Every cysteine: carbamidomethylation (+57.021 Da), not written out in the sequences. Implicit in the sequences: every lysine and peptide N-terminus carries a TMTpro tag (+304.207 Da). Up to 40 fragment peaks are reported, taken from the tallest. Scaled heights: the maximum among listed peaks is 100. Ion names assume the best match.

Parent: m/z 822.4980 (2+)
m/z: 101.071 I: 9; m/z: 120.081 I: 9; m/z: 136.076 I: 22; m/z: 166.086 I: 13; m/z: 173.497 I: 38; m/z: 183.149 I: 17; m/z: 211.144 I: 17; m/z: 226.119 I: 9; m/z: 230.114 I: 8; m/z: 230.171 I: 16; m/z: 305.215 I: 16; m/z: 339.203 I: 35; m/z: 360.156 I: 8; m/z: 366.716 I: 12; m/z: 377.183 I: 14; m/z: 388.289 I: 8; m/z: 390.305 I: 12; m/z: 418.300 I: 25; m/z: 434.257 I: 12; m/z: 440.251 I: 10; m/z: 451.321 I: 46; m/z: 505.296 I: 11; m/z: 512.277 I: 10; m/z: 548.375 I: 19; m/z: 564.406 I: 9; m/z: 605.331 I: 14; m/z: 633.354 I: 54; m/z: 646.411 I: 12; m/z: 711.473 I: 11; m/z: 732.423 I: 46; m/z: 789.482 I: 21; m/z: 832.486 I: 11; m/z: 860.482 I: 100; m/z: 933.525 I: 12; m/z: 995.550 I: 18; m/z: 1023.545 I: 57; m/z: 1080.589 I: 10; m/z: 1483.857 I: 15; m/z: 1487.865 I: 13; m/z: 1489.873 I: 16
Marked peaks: y1 451.32, b1 418.30, cleaved tag 305.22, a1 390.31, b3 646.41, b6 933.53, y3 711.47, b7 1080.59, Imm-F 120.08, y2 564.41
Shortlist: {"ILDSAEFIK": "firm"}
Molecular formula: C64[13C]14H128N12[15N]4O21
Error: +1.4 ppm
Matched intensity: 20%
Backbone bonds with an ion: 5 of 8
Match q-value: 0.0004
Source protein: General transcription factor II-I (Gtf2i, Q9ESZ8)
Residues: 929-937
Protein's organism: Mus musculus
Neutral mass: 1642.981 Da
Order not shown by the fragments: L2-D3, S4-E6

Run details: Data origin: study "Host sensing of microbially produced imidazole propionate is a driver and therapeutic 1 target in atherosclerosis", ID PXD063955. Sample origin: Mus musculus. The protease used was trypsin. Instrument: Orbitrap Fusion, HCD.